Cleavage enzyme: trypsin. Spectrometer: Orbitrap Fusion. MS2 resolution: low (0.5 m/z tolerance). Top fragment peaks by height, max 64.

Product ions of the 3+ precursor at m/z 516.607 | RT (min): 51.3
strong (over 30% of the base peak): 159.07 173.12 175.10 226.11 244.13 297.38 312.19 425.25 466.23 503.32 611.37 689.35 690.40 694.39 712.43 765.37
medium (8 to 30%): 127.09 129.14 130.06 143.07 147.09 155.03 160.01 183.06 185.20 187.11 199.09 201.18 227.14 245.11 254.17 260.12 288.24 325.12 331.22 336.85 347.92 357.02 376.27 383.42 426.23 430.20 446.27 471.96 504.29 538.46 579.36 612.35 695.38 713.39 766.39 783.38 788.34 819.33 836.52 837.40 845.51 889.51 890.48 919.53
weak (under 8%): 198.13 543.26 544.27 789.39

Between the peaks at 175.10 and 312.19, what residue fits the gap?
The difference is 137.09, which corresponds to histidine (H), residue mass 137.06.

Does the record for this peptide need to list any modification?
No modification to report.

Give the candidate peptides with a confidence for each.
RPPDLDAATWLHR
Probability correct: 99%

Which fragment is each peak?
129.14  a1
159.07  W immonium
175.10  y1
226.11  a2
254.17  b2
312.19  y2
347.92  b6++
383.42  b7++ or y6-H2O++
425.25  y3
426.23  y3 13C
466.23  b4
579.36  b5
611.37  y4
612.35  y4 13C
694.39  b6
712.43  y5
713.39  y5 13C
765.37  b7
766.39  b7 13C
783.38  y6
836.52  b8
837.40  b8 13C

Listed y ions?
y1, y2, y3, y4, y5 and y6.